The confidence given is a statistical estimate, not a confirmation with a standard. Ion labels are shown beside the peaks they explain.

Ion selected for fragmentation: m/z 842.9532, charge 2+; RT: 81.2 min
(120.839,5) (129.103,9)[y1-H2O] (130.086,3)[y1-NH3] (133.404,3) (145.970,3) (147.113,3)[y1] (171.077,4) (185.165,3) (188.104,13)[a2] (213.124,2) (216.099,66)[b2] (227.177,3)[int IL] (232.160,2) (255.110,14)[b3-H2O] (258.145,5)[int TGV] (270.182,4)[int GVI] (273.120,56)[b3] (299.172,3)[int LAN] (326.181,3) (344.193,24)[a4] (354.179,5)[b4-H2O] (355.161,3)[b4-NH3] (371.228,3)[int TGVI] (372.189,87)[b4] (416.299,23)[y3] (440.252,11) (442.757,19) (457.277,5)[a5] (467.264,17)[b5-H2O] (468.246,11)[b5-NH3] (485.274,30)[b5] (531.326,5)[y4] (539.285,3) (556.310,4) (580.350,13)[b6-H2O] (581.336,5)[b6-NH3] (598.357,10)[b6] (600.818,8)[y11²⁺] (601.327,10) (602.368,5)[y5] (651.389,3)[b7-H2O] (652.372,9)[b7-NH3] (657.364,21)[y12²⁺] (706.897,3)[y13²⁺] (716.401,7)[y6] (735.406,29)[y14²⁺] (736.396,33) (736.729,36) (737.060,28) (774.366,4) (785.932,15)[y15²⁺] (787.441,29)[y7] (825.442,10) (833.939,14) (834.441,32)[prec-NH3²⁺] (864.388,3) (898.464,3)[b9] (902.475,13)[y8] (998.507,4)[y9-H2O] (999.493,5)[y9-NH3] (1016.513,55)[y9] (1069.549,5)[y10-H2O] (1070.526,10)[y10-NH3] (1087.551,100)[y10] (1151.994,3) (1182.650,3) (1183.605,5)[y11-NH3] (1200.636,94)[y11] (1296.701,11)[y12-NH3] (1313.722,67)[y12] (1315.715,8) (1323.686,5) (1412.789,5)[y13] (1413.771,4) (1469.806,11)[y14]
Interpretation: NTGVILANDANADRLK, very high
Modifications: none; Chemical formula: C70H121N23O25; Calculated mass: 1683.8904 Da; Mass error: +0.9 ppm; Share of listed intensity explained: 81%; From protein: 28S rRNA (cytosine-C(5))-methyltransferase (Nop2, Q922K7); Location: 393-408; Taxon: Mus musculus; Measured neutral mass: 1683.892 Da; Order taken from the database: R14-L15

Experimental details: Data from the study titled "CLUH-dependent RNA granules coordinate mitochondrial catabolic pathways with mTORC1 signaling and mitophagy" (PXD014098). This sample is of Mus musculus origin. The sample: material: primary hepatocytes; genotype: liver-specific Cluh knockout. Protein cleavage by trypsin. Mass spectrometer Q Exactive, fragmentation HCD.